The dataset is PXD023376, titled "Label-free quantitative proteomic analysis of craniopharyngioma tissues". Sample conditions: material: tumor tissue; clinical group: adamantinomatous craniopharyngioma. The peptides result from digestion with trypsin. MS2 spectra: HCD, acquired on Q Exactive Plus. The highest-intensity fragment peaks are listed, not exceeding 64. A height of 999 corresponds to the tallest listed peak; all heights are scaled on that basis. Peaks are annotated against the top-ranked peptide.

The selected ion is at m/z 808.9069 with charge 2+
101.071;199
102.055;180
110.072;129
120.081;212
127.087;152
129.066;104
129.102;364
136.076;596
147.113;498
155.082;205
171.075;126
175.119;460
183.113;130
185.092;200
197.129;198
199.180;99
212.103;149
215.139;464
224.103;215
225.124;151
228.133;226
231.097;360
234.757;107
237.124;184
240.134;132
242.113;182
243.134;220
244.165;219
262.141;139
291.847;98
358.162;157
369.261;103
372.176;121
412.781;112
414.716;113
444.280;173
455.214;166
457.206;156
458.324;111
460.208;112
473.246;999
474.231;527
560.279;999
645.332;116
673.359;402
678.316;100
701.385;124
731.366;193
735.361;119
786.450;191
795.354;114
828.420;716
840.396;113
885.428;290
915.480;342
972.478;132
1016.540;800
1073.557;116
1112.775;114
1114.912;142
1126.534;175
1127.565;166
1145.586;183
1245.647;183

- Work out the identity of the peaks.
  101.07 is imm(Q), 102.06 is a1, 175.12 is y1, 215.14 is a2, 224.10 is internal-SPG-H2O, 225.12 is b2-H2O, 242.11 is internal-SPG, 243.13 is b2, 372.18 is b3, 455.21 is b4-H2O, 460.21 is internal-ETQT, 473.25 is y5, 560.28 is y6, 673.36 is y7, 786.45 is y8, 915.48 is y9, 1016.54 is y10, 1245.65 is y12

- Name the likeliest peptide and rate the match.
  EIETQTELLSPGSGR
Assignment confidence: 0.99
Could also be: none in contention

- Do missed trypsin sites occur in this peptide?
  The peptide contains none.